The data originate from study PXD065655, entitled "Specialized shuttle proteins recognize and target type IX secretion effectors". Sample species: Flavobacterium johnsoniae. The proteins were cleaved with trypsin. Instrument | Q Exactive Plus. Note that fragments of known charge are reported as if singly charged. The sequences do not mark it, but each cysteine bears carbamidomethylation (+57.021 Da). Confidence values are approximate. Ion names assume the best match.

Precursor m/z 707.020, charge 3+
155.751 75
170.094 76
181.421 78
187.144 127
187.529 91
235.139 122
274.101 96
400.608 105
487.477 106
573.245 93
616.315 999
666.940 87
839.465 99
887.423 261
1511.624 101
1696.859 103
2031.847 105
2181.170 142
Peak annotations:
b11++	616.315
Match: [+42.0106]-NTKNSTISLETYFQQFR - low, 55% / other - low, 45%
Neutral mass: 2118.038 Da